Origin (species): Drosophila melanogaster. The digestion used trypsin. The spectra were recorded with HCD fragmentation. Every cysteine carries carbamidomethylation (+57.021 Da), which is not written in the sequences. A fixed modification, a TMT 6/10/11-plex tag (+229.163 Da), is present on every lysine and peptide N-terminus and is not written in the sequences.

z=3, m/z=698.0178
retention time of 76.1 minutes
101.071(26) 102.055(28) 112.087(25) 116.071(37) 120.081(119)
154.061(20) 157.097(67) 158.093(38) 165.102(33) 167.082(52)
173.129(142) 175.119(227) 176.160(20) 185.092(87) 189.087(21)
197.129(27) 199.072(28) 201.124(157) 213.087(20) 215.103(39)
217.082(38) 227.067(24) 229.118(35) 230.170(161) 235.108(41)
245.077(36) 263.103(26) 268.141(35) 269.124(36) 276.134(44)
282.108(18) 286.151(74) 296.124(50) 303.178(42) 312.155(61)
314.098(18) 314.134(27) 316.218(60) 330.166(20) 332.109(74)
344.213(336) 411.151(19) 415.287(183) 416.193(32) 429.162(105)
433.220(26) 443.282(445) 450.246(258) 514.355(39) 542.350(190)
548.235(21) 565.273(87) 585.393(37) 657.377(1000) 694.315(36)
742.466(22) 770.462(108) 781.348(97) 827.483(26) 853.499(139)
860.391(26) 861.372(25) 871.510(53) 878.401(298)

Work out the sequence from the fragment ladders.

With m/z 698.0178 and charge 3+, the precursor has a neutral mass of 2091.032 Da.

y ions: C-terminus first, starting mass water plus a proton (19.018):
y1 175.119: +156.101 = R
y2 303.178: +128.059 = Q
y3 450.246: +147.068 = F
y4 565.273: +115.027 = D
y5 694.315: +129.042 = E
y6 781.348: +87.033 = S
y7 878.401: +97.053 = P
The last y ion falls 1213.64 short of MH+, which corresponds to an unresolved gap

b ladder, read from the N-terminal end, beginning with a proton (1.007):
b1 344.213: +343.206 = N with the terminal +229.16
b2 443.282: +99.069 = V
b3 542.350: +99.068 = V
b4 657.377: +115.027 = D
b5 770.462: +113.085 = L/I
b6 871.510: +101.048 = T

The complement of y 878.401 lies 343.14 from b 871.510: an unresolved gap

Combined: NVVDLT[gap 343.14]PSEDFQR. These steps give only the mass of each gap. Leu and Ile weigh the same, so both are written L.

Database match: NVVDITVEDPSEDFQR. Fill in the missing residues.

VED accounts for the 343.14 gap (calc. 343.138).
The whole peptide comes to 2091.032 Da, against 2091.032 measured.

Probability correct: 0.99
Fragment ions: 175.12 is y1 | 303.18 is y2 | 450.25 is y3 | 565.27 is y4 | 694.32 is y5 | 781.35 is y6 | 878.40 is y7 | 344.21 is b1 | 443.28 is b2 | 542.35 is b3 | 657.38 is b4 | 770.46 is b5 | 871.51 is b6 | 158.09 is y1-NH3 | 286.15 is y2-NH3 | 433.22 is y3-NH3 | 860.39 is y7-H2O | 861.37 is y7-NH3 | 853.50 is b6-H2O | 316.22 is a1 | 415.29 is a2 | 514.36 is a3 | 742.47 is a5 | 157.10 is int. PS-CO | 167.08 is int. PS-H2O | 173.13 is int. TV-CO | 185.09 is int. PS | 189.09 is int. SE-CO | 199.07 is int. SE-H2O | 201.12 is int. TV | 213.09 is int. DP | 215.10 is int. VD | 217.08 is int. SE | 227.07 is int. ED-H2O | 229.12 is int. DI | 235.11 is int. DF-CO | 245.08 is int. ED | 263.10 is int. DF | 276.13 is int. FQ | 296.12 is int. PSE-H2O | 312.16 is int. DIT-H2O | 314.10 is int. SED-H2O | 314.13 is int. PSE | 330.17 is int. DIT | 332.11 is int. SED | 429.16 is int. EDPS | 101.07 is Imm-Q | 102.06 is Imm-E | 112.09 is Imm-R-NH3 | 120.08 is Imm-F | 230.17 is tag ion